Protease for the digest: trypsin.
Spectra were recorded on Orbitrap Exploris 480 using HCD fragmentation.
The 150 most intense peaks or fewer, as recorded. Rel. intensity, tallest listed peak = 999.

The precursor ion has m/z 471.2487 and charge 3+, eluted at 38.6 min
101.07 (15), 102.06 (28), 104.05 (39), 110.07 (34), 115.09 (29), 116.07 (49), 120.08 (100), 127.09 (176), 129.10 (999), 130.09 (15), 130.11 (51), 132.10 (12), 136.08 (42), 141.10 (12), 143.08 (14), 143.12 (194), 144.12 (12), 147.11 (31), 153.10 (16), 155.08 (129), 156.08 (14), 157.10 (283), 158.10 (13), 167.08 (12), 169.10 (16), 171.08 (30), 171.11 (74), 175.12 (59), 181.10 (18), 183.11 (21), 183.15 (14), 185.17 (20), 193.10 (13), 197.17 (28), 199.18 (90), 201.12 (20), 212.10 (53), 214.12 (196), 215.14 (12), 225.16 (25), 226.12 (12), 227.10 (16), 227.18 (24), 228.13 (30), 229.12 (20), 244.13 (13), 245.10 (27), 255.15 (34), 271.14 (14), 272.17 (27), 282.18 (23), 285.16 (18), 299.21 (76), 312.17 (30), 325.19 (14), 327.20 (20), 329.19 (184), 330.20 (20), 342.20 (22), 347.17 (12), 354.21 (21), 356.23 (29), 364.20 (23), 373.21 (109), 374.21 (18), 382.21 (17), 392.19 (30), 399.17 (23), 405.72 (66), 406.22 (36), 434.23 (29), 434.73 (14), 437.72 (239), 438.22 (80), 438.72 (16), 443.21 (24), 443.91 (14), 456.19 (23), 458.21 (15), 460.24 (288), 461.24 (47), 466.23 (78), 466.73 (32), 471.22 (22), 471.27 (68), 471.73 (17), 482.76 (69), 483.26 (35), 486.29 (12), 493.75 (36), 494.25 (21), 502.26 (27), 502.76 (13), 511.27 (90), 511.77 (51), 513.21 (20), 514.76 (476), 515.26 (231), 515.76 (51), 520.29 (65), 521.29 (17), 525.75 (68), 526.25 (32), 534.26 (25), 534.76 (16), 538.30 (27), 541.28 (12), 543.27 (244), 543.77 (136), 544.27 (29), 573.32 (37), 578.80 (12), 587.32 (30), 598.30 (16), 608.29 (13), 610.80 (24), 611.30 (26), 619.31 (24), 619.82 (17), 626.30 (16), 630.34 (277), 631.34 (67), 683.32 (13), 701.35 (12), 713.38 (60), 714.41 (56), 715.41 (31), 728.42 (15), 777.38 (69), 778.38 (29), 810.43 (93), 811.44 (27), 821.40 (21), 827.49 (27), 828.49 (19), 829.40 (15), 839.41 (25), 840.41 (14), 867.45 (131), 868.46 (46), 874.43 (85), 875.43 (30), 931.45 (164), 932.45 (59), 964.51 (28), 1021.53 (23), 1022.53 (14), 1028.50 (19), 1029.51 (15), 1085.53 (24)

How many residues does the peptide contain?
15 amino acid residues.

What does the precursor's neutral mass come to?
The value is 1410.724 Da, the product of (m/z − 1.00728) and 3.

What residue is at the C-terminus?
Arginine, written R.

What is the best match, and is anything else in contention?
GVGLGPGPM[Oxidation]GLMGPR
Estimated probability: 0.99

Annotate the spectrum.
- 104.05: immonium M
- 127.09: int GP-CO
- 129.10: a2
- 130.11: a2 iso1
- 143.12: int GL-CO
- 144.12: int GL-CO iso1
- 155.08: int GP
- 157.10: b2
- 158.10: b2 iso1
- 171.11: int GL
- 175.12: y1
- 212.10: int GPG
- 214.12: b3
- 228.13: int GLG
- 245.10: int PM[Oxidation]
- 255.15: y2-NH3
- 272.17: y2
- 299.21: a4
- 312.17: y3-NH3
- 325.19: int GLGP
- 327.20: b4
- 329.19: y3
- 330.20: y3 iso1
- 399.17: int PGPM[Oxidation]
- 405.72: y8-CH4SO^2+
- 406.22: y8-CH4SO^2+ iso1
- 434.23: y9-CH4SO^2+
- 434.73: y9-CH4SO^2+ iso1
- 437.72: y8^2+
- 438.22: y8^2+ iso1
- 438.72: y8^2+ iso2
- 443.21: y4-NH3
- 456.19: int PGPM[Oxidation]G
- 460.24: y4
- 461.24: y4 iso1
- 466.23: y9^2+
- 466.73: y9^2+ iso1
- 482.76: y10-CH4SO^2+
- 483.26: y10-CH4SO^2+ iso1
- 511.27: y11-CH4SO^2+
- 511.77: y11-CH4SO^2+ iso1
- 514.76: y10^2+
- 515.26: y10^2+ iso1
- 515.76: y10^2+ iso2
- 520.29: b7-H2O
- 521.29: b7-H2O iso1
- 538.30: b7
- 543.27: y11^2+
- 543.77: y11^2+ iso1
- 544.27: y11^2+ iso2
- 573.32: y5
- 630.34: y6
- 631.34: y6 iso1
- 713.38: y7-CH4SO
- 777.38: y7
- 778.38: y7 iso1
- 810.43: y8-CH4SO
- 811.44: y8-CH4SO iso1
- 821.40: b10-H2O
- 839.41: b10
- 840.41: b10 iso1
- 867.45: y9-CH4SO
- 868.46: y9-CH4SO iso1
- 874.43: y8
- 875.43: y8 iso1
- 931.45: y9
- 932.45: y9 iso1
- 964.51: y10-CH4SO
- 1021.53: y11-CH4SO
- 1022.53: y11-CH4SO iso1
- 1028.50: y10
- 1029.51: y10 iso1
- 1085.53: y11

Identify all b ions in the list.
b2, b3, b4, b7 and b10.

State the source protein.
Collagen type I alpha 2 chain (COL1A2, A0A8C8XMR9, Panthera leo), residues 86 to 100.

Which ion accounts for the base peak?
The identity of the m/z 129.10 peak is a2: the first 2 residues (GV), charge 1+, minus CO.

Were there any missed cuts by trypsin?
Missed sites: 0.